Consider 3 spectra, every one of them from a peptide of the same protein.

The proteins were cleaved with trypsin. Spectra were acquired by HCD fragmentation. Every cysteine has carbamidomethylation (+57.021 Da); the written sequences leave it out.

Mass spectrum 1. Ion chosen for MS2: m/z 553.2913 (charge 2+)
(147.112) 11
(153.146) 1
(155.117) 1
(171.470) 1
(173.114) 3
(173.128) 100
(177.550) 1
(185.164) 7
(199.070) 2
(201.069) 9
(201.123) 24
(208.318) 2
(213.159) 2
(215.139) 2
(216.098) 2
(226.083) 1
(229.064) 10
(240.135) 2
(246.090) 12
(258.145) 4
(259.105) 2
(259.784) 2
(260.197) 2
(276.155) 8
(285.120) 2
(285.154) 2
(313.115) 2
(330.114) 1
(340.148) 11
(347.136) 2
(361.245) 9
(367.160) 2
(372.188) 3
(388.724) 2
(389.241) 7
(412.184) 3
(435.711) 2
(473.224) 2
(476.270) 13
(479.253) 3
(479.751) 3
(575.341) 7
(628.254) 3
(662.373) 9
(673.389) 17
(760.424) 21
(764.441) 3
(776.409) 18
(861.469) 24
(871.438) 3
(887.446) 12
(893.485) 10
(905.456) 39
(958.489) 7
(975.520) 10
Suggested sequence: TVENSVDTLK
ID confidence: 99%
Marked peaks:
m/z 147.112: y1
m/z 260.197: y2
m/z 361.245: y3
m/z 476.270: y4
m/z 575.341: y5
m/z 662.373: y6
m/z 776.409: y7
m/z 905.456: y8
m/z 201.123: b2
m/z 887.446: y8-18
m/z 173.128: a2
m/z 215.139: internal-TL

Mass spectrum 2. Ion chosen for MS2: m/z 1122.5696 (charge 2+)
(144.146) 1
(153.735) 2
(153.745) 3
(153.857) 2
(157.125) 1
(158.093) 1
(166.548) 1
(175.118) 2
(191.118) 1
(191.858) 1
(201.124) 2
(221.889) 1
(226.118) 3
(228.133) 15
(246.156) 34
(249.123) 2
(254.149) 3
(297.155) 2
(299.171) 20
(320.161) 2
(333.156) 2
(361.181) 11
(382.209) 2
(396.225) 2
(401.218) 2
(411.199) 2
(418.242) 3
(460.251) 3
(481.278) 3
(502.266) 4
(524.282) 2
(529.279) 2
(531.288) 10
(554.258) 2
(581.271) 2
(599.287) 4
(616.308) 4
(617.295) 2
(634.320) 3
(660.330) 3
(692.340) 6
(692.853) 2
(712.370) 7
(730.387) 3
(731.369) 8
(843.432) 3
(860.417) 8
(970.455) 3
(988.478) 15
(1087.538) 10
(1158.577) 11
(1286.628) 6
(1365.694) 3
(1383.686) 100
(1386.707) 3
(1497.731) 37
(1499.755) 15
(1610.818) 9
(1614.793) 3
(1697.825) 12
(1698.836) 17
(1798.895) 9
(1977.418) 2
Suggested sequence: LNAFTSLNPQAVQEAEAVDAR
ID confidence: 99%
Marked peaks:
m/z 175.118: y1
m/z 246.156: y2
m/z 361.181: y3
m/z 460.251: y4
m/z 531.288: y5
m/z 660.330: y6
m/z 731.369: y7
m/z 860.417: y8
m/z 988.478: y9
m/z 1087.538: y10
m/z 1158.577: y11
m/z 1286.628: y12
m/z 1383.686: y13
m/z 692.340: y13^2
m/z 1497.731: y14
m/z 1610.818: y15
m/z 1798.895: y17
m/z 228.133: b2
m/z 299.171: b3
m/z 634.320: b6
m/z 158.093: y1-17
m/z 970.455: y9-18
m/z 529.279: b5-18
m/z 616.308: b6-18
m/z 617.295: b6-17
m/z 843.432: b8-18
m/z 201.124: internal-SL
m/z 226.118: internal-PQ
m/z 249.123: internal-FT
m/z 297.155: internal-PQA
m/z 320.161: internal-AFT
m/z 333.156: internal-NAF
m/z 396.225: internal-PQAV
m/z 411.199: internal-NPQA
m/z 524.282: internal-PQAVQ

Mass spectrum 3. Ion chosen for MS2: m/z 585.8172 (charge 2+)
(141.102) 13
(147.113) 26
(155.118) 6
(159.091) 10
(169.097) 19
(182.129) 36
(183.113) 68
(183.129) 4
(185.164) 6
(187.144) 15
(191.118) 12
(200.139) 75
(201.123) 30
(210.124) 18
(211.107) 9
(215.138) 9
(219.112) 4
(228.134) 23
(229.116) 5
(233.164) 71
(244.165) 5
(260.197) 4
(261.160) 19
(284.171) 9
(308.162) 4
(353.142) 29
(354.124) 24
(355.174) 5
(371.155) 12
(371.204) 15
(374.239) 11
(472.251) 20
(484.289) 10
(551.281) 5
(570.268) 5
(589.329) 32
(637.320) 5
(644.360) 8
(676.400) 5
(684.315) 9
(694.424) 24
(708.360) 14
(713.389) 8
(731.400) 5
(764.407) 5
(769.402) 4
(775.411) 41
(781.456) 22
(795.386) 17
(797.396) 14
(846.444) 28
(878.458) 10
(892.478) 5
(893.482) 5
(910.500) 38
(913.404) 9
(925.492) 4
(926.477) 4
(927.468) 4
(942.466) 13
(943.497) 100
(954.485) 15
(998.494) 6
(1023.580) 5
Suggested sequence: QVPAWSQNLK
ID confidence: 99%
Marked peaks:
m/z 147.113: y1
m/z 260.197: y2
m/z 374.239: y3
m/z 589.329: y5
m/z 775.411: y6
m/z 846.444: y7
m/z 943.497: y8
m/z 472.251: y8^2
m/z 228.134: b2
m/z 797.396: b7
m/z 484.289: y4-18
m/z 925.492: y8-18
m/z 926.477: y8-17
m/z 210.124: b2-18
m/z 211.107: b2-17
m/z 308.162: b3-17
m/z 200.139: a2
m/z 769.402: a7
m/z 355.174: internal-PAW
m/z 570.268: internal-PAWSQ
m/z 159.091: imm(W)

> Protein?
Glutamyl-tRNA(Gln) amidotransferase subunit A (gatA, Q6MRL7, Bdellovibrio bacteriovorus).

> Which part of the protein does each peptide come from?
LNAFTSLNPQAVQEAEAVDAR (40-60), QVPAWSQNLK (243-252), TVENSVDTLK (278-287).

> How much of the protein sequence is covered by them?
Residues covered: 41; residues in the protein: 490; coverage: 8%.